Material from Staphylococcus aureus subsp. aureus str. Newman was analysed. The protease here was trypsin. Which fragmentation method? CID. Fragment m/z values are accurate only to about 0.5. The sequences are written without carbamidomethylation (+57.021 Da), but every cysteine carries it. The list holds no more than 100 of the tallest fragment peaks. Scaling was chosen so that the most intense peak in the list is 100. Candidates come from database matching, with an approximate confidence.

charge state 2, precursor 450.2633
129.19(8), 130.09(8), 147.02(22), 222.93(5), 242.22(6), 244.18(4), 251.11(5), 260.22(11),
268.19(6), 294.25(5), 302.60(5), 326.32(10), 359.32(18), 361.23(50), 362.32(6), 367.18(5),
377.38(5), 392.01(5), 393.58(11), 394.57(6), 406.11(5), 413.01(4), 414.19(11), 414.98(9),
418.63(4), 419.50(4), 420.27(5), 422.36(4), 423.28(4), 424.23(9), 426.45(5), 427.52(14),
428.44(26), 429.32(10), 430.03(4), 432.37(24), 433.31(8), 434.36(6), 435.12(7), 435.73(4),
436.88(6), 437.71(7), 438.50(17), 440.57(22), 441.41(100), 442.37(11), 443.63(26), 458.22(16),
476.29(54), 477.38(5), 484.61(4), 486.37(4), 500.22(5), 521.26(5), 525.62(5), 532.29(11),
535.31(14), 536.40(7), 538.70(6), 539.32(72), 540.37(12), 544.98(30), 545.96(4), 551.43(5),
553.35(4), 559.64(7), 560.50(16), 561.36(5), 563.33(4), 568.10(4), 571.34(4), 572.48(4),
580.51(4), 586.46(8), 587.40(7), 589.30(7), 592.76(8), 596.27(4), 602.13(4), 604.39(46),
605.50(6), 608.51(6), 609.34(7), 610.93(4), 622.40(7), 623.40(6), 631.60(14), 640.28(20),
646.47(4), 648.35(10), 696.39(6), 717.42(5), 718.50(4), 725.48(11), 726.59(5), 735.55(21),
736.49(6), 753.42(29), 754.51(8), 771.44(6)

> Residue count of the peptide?
Peptide length = 8 residues.

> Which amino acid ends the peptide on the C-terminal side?
Lysine (K)

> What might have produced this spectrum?
(pyro)-QAIKDTIK - 0.99

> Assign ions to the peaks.
y1-NH3 (130.09) | y1 (147.02) | y2-H2O (242.22) | y2 (260.22) | a3 (268.19) | y6^2+ (359.32) | y3 (361.23) | y3 isotope (362.32) | b4 (424.23) | precursor-H2O^2+ (441.41) | y4-H2O (458.22) | y4 (476.29) | y4 isotope (477.38) | b5-H2O (521.26) | b5 (539.32) | b5 isotope (540.37) | y5 (604.39) | y5 isotope (605.50) | b6-H2O (622.40) | b6 (640.28) | y6 (717.42) | b7 (753.42) | b7 isotope (754.51) | y7-NH3 (771.44)